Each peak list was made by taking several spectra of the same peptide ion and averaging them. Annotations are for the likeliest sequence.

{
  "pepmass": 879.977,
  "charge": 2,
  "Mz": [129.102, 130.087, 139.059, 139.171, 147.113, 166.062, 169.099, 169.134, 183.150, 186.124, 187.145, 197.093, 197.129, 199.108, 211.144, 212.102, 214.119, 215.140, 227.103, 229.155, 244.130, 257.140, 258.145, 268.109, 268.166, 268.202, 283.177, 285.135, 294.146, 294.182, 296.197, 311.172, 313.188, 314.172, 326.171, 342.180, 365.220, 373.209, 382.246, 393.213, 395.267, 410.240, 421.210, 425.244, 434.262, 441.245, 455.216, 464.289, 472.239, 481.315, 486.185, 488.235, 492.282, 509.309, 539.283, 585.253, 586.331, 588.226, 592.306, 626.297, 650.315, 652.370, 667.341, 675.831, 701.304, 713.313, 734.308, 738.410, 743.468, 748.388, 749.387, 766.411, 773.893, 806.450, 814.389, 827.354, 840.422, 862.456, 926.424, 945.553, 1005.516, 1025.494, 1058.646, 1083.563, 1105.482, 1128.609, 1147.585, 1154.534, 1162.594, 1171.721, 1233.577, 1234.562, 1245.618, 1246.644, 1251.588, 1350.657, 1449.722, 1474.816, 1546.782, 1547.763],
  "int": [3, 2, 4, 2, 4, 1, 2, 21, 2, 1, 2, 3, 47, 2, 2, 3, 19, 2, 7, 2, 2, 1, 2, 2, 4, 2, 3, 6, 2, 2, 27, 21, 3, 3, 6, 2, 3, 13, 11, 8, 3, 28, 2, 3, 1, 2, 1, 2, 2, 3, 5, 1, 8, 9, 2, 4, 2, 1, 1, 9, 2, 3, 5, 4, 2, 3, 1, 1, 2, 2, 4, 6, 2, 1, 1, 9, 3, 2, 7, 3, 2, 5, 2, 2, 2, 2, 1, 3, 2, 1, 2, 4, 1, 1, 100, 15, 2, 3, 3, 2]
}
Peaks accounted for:
* 147.113 = y1
* 434.262 = y4
* 743.468 = y7
* 945.553 = y9
* 1058.646 = y10
* 1171.721 = y11
* 1474.816 = y14
* 806.450 = y15²⁺
* 285.135 = b2
* 588.226 = b5
* 701.304 = b6
* 814.389 = b7
* 129.102 = y1-H2O
* 130.087 = y1-NH3
* 464.289 = y9-H2O²⁺
* 257.140 = a2
Peptide: FHGDMLLTTPVISSLK (good, 90%)
Formula: C80H131N19O23S | Monoisotopic mass: 1757.9386 Da | Matched intensity: 6% | Residues the ladder does not order: G3-M5, P10-I12, S13-L15

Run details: Organism(s): Escherichia coli. These are HCD spectra.